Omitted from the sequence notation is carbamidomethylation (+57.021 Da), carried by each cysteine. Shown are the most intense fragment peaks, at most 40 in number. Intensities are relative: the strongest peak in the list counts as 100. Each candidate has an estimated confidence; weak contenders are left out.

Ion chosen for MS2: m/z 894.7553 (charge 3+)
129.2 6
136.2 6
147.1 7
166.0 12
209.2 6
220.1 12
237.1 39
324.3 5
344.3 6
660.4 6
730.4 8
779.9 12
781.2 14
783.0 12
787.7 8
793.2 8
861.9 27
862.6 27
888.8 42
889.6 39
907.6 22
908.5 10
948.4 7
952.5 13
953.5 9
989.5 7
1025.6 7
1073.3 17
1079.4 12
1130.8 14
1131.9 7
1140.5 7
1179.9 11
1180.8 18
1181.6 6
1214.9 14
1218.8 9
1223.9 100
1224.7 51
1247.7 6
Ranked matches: {"VHSVDSERPISVEEEESGFTYASK": "90%"}
PTMs: none | Elemental formula: C115H176N30O44 | Share of listed intensity explained: 48% | Cleavages seen: 8 of 23 | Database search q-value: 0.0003 | Taxon: Arabidopsis thaliana | Residues whose order the peaks leave open: S6-E13, E15-S23
Ions assigned:
129.2 6 = y1-H2O
136.2 6 = immonium Y
147.1 7 = y1
166.0 12 = unassigned
209.2 6 = a2
220.1 12 = unassigned
237.1 39 = b2
324.3 5 = b3
344.3 6 = unassigned
660.4 6 = unassigned
730.4 8 = unassigned
779.9 12 = unassigned
781.2 14 = unassigned
783.0 12 = b14++
787.7 8 = unassigned
793.2 8 = unassigned
861.9 27 = y23+++
862.6 27 = unassigned
888.8 42 = precursor-H2O+++
889.6 39 = unassigned
907.6 22 = unassigned
908.5 10 = unassigned
948.4 7 = unassigned
952.5 13 = unassigned
953.5 9 = unassigned
989.5 7 = unassigned
1025.6 7 = unassigned
1073.3 17 = y19++
1079.4 12 = unassigned
1130.8 14 = y20++
1131.9 7 = unassigned
1140.5 7 = unassigned
1179.9 11 = y21++
1180.8 18 = unassigned
1181.6 6 = unassigned
1214.9 14 = y22-H2O++ or y22-NH3++
1218.8 9 = unassigned
1223.9 100 = y22++
1224.7 51 = unassigned
1247.7 6 = y11

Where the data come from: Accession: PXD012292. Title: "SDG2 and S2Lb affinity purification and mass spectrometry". The sample was obtained from Arabidopsis thaliana. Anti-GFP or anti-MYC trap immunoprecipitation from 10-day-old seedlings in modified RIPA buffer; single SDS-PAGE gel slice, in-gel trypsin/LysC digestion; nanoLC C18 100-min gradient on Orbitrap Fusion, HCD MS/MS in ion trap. Experimental condition: material: seedlings; time: 10 days old. The protease used was trypsin. The mass spectrometer used for acquisition was Orbitrap Fusion. The fragment scans are low resolution (about ±0.5 m/z).